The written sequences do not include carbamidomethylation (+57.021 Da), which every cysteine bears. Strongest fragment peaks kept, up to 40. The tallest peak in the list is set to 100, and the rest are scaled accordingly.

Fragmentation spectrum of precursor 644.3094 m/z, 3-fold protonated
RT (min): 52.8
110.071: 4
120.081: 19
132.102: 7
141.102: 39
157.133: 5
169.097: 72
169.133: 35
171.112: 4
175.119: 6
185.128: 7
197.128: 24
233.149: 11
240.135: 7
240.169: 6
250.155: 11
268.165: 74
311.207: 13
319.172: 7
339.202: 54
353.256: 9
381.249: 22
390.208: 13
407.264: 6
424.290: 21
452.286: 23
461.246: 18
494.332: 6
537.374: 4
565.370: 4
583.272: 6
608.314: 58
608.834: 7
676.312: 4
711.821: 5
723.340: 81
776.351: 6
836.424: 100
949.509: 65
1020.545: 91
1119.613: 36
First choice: GM(+15.99)EKPSDHAPVWAEFTL, probability 0.90
Modified residues: oxidation on M2; Calculated mass: 1929.8931 Da; Precursor mass error: +6.9 ppm; Explained intensity: 6%; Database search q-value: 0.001; Neutral mass: 1929.906 Da; Order not fixed by the main ion series: G1-V11
Annotation:
120.081 → immonium F
233.149 → y_2
132.102 → y_1
583.272 → b_11 2+
776.351 → b_14 2+
711.821 → b_13 2+
676.312 → b_12 2+
110.071 → immonium H

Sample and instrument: The protein sample was treated with trypsin for digestion. Which instrument and fragmentation? Q Exactive and HCD.